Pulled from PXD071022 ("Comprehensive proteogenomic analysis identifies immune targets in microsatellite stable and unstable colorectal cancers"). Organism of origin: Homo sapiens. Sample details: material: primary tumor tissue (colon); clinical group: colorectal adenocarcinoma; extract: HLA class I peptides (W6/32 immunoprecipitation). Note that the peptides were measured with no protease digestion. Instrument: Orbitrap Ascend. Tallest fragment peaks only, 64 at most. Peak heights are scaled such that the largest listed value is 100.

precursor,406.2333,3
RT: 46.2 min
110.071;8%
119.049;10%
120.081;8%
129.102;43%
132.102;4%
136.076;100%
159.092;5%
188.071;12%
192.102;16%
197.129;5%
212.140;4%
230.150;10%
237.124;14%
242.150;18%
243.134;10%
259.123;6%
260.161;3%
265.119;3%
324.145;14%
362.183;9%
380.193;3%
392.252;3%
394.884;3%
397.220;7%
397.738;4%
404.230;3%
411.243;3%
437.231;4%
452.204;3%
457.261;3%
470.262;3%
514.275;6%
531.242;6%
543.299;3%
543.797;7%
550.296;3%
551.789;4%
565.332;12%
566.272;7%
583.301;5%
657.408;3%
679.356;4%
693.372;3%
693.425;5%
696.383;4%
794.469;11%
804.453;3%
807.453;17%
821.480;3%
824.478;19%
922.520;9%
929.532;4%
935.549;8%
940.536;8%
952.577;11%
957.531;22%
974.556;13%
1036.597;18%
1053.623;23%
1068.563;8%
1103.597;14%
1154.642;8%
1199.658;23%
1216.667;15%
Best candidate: YTKKLWHQL - 99%
Precursor error: +1.3 ppm
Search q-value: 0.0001
Protein's organism: Homo sapiens
Precursor neutral mass: 1215.678 Da
Assigned peaks: 136.076 -> imm(Y), 1053.623 -> y(8), 957.531 -> b(7), 824.478 -> y(6), 1036.597 -> y(8)-NH3, 242.150 -> y(2)-H2O, 807.453 -> y(6)-NH3, 237.124 -> a(2), 324.145 -> internal WH, 952.577 -> y(7), 243.134 -> y(2)-NH3, 230.150 -> internal TK, 935.549 -> y(7)-NH3, 1068.563 -> b(8)-NH3, 110.071 -> imm(H), 397.220 -> y(3), 566.272 -> y(4)-NH3, 159.092 -> imm(W), 583.301 -> y(4), 696.383 -> y(5), 437.231 -> internal LWH, 929.532 -> a(7), 212.140 -> internal TK-H2O, 132.102 -> y(1), 679.356 -> y(5)-NH3, 452.204 -> internal WHQ, 470.262 -> b(7)-H2O^2, 265.119 -> b(2), 543.299 -> b(8)^2, 380.193 -> y(3)-NH3, 260.161 -> y(2), 404.230 -> y(6)-NH3^2